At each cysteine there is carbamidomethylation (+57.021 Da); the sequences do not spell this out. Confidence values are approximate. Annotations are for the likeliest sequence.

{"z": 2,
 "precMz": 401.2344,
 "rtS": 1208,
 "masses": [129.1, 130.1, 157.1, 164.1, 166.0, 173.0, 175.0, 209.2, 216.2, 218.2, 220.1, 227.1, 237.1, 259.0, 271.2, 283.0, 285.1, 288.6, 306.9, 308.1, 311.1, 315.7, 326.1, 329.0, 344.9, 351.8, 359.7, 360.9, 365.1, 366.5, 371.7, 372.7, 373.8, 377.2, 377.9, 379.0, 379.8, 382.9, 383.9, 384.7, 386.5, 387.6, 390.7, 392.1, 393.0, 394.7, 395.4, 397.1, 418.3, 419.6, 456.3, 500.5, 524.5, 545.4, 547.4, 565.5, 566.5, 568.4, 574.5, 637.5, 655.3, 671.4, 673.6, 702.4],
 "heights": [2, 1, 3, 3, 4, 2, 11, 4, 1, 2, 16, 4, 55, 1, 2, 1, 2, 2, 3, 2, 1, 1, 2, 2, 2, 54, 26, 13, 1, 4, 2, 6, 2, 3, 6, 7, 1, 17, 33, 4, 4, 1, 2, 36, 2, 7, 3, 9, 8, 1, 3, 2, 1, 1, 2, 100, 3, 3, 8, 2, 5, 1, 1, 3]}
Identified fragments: 209.2 [a(2)+]; 220.1 [b(2)-NH3+]; 237.1 [b(2)+]; 351.8 [y(6)++]; 392.1 [prec-H2O++]; 418.3 [y(4)+]; 547.4 [y(5)-H2O+]; 565.5 [y(5)+]; 566.5 [y(5)+ 13C]; 568.4 [b(5)+]; 655.3 [b(6)+]; 702.4 [y(6)+]
Putative peptide: VHFALSK
Confidence: probable
Mods: none
Monoisotopic mass: 800.4545 Da
Precursor mass error: -0.3 ppm
Matched intensity: 56%
Backbone bonds with an ion: 5 of 6
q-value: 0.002

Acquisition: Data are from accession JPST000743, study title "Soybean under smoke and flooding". Enzyme: trypsin. The measurements were made on LTQ Orbitrap. Fragments were measured at unit resolution, so match them within 0.5 m/z.